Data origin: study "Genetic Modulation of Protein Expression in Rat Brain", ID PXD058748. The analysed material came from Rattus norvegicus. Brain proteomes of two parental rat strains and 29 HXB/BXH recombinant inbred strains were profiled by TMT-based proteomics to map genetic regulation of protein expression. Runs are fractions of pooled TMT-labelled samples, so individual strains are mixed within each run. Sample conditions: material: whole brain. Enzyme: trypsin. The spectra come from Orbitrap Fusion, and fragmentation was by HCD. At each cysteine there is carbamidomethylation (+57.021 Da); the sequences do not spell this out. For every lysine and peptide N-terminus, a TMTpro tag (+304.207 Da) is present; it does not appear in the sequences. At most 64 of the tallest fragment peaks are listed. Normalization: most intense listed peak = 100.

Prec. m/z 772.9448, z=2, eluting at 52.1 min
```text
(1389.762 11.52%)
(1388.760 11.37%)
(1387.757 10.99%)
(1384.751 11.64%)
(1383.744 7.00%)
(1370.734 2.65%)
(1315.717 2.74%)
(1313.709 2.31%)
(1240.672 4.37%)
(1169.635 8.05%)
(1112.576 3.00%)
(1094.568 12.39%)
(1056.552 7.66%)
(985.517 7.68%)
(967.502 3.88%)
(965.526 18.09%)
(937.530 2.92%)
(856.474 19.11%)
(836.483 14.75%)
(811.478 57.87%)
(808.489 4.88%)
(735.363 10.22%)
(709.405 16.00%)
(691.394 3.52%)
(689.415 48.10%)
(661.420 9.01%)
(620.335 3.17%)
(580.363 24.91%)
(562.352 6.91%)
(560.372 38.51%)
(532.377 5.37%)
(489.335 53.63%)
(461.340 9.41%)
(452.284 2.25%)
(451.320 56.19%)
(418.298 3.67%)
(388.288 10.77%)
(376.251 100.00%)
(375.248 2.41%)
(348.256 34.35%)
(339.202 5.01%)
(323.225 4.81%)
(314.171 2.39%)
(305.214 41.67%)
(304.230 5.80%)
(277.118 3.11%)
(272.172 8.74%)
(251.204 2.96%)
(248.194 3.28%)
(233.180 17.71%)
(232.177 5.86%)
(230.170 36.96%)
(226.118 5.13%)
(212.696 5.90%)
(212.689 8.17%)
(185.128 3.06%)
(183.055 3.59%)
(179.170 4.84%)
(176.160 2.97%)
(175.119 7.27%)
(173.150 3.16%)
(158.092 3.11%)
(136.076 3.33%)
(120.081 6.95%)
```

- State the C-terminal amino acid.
  The residue is lysine (K).

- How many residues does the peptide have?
  Length: 8 residues.

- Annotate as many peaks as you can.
  451.320,y1
580.363,y2
709.405,y3
856.474,y4
985.517,y5
1056.552,y6
1169.635,y7
376.251,b1
489.335,b2
560.372,b3
689.415,b4
836.483,b5
965.526,b6
1094.568,b7
562.352,y2-H2O
691.394,y3-H2O
967.502,y5-H2O
348.256,a1
461.340,a2
532.377,a3
661.420,a4
808.489,a5
937.530,a6
185.128,internal LA
277.118,internal EF
314.171,internal LAE
120.081,imm. F
305.214,tag ion

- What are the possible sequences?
  ALAEFEEK
Reliability: 0.99